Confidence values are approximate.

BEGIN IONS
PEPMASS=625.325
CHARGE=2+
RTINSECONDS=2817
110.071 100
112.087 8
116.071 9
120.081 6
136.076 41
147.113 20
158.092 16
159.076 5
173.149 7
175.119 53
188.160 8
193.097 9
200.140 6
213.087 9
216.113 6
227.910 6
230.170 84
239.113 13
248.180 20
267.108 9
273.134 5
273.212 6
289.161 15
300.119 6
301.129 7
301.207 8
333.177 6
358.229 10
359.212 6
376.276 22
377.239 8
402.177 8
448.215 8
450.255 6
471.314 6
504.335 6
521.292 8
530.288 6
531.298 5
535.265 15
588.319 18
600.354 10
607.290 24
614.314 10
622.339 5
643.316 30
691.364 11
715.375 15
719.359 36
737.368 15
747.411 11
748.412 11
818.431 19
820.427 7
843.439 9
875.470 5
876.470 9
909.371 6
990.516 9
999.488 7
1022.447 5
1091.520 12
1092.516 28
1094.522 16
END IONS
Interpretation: [+229.1629]-QIEDQMTR (prob. 0.90)
Elemental formula: C48[13C]4H89N14[15N]O18S
Theoretical neutral mass: 1248.6335 Da
Share of listed intensity explained: 24%
Bonds covered: 6 of 7
Measured neutral mass: 1248.635 Da
Stretches of unproven order: M6-T7
Marked peaks: 112.087 imm. R-NH3; 158.092 y1-NH3; 175.119 y1; 230.170 tag ion; 358.229 b1; 471.314 b2; 535.265 y4; 600.354 b3; 715.375 b4; 843.439 b5

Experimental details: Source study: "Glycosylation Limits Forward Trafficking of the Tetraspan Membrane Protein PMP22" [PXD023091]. The sample is from Homo sapiens. HEK293 cells transfected with myc-PMP22 variants; anti-myc co-IP from CHAPS lysates, chloroform/methanol precipitation, trypsin digestion, TMT 6-plex labelling; MudPIT LC-MS/MS on Q Exactive HF or Exploris 480, DDA HCD. Experimental condition: strain: HEK293; material: cell lysate; treatment: anti-myc co-immunoprecipitation (PMP22 bait); extract: anti-myc immunoprecipitate; method: TMT 6-plex, MudPIT LC-MS/MS. Digestion was done with trypsin. Fragmented by HCD.